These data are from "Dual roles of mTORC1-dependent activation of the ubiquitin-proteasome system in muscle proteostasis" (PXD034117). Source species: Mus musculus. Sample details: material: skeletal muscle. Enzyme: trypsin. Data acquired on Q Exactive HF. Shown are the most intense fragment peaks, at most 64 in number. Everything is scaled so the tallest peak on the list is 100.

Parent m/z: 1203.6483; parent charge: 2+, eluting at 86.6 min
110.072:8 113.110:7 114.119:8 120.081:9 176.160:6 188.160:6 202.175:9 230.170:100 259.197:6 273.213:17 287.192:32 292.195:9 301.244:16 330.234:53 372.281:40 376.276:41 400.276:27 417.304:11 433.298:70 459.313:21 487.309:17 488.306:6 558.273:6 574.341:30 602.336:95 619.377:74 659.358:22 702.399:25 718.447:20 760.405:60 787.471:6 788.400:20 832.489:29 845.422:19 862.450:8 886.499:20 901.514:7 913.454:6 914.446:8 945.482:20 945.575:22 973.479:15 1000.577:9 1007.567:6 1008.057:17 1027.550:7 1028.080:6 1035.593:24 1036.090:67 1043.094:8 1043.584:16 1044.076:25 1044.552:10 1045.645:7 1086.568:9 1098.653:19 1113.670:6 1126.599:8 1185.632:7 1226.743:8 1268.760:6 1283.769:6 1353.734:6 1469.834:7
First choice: [TMT6plex]-M[Oxidation]GLSDGEWQLVLNVWGK[TMT6plex] (very likely, 90%)
Mods: a TMT 6/10/11-plex tag on the N-terminus, oxidation on M1 and a TMT 6/10/11-plex tag on K17 | Elemental formula: C104[13C]8H174N24[15N]2O30S | Monoisotopic mass: 2405.2819 Da | Precursor mass error: +0.1 ppm | Cleavages seen: 6 of 16 | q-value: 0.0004 | From protein: Myoglobin (Mb, P04247) | Position in protein: 1-17 | Measured neutral mass: 2405.282 Da | Residues the ladder does not order: M1-V11
Annotation:
110.072 8 unassigned
113.110 7 unassigned
114.119 8 unassigned
120.081 9 unassigned
176.160 6 unassigned
188.160 6 unassigned
202.175 9 unassigned
230.170 100 whole tag
259.197 6 unassigned
273.213 17 unassigned
287.192 32 unassigned
292.195 9 unassigned
301.244 16 unassigned
330.234 53 unassigned
372.281 40 unassigned
376.276 41 y1
400.276 27 unassigned
417.304 11 unassigned
433.298 70 y2
459.313 21 unassigned
487.309 17 unassigned
488.306 6 unassigned
558.273 6 unassigned
574.341 30 unassigned
602.336 95 unassigned
619.377 74 y3
659.358 22 unassigned
702.399 25 unassigned
718.447 20 y4
760.405 60 unassigned
787.471 6 unassigned
788.400 20 unassigned
832.489 29 y5
845.422 19 unassigned
862.450 8 unassigned
886.499 20 unassigned
901.514 7 unassigned
913.454 6 unassigned
914.446 8 unassigned
945.482 20 unassigned
945.575 22 y6
973.479 15 unassigned
1000.577 9 unassigned
1007.567 6 unassigned
1008.057 17 unassigned
1027.550 7 unassigned
1028.080 6 unassigned
1035.593 24 unassigned
1036.090 67 unassigned
1043.094 8 unassigned
1043.584 16 unassigned
1044.076 25 unassigned
1044.552 10 unassigned
1045.645 7 unassigned
1086.568 9 unassigned
1098.653 19 unassigned
1113.670 6 unassigned
1126.599 8 unassigned
1185.632 7 unassigned
1226.743 8 unassigned
1268.760 6 y9-NH3
1283.769 6 unassigned
1353.734 6 unassigned
1469.834 7 unassigned